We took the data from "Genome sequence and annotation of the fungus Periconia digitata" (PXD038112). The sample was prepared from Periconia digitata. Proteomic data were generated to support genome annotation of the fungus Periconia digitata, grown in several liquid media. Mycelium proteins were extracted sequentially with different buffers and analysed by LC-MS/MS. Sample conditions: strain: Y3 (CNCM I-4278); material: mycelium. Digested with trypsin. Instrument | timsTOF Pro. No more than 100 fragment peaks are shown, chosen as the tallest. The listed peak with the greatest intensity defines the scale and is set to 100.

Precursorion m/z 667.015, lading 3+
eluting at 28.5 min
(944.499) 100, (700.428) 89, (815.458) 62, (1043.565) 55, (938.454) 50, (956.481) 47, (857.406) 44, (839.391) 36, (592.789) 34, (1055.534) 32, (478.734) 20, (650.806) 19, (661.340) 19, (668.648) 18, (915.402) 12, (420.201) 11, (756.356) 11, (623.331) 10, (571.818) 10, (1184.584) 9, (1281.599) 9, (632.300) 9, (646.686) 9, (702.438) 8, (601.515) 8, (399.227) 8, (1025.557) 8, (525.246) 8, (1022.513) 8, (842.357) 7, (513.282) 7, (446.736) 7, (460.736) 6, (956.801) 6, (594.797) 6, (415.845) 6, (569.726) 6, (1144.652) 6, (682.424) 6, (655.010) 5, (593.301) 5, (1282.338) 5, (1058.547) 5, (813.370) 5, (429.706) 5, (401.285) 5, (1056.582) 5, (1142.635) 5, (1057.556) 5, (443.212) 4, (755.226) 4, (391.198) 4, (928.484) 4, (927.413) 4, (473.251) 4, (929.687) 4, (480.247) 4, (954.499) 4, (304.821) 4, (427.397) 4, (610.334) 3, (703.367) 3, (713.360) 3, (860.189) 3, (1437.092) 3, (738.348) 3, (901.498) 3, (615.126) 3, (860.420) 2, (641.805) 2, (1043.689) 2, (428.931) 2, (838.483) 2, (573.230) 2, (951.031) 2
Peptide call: RPQGSETTVVEDPTTLLR [90%]
Mods: none | Formula: C84H143N25O31 | Calculated monoisotopic mass: 1998.0382 Da | Bonds covered: 7 of 17 | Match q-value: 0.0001 | Protein: DUF1682-domain-containing protein (PDIGIT_LOCUS13992, A0A9W4XYX9) | Residues: 125-142
Assigned peaks: 944.499 [y8]; 700.428 [y6]; 815.458 [y7]; 1043.565 [y9]; 938.454 [b9-18]; 956.481 [b9]; 857.406 [b8]; 839.391 [b8-18]; 592.789 [b11^2+]; 1055.534 [b10]; 478.734 [b9^2+]; 661.340 [parent-17^3+]; 420.201 [b8-18^2+]; 756.356 [b7]; 571.818 [y10^2+]; 1184.584 [b11]; 1281.599 [b12-18]; 399.227 [y7-18^2+]; 1025.557 [y9-18]; 513.282 [y9-18^2+]; 682.424 [y6-18]; 401.285 [y3]; 1142.635 [y10]; 443.212 [internal-VVED]; 928.484 [a9]; 738.348 [b7-18]; 641.805 [b12-17^2+]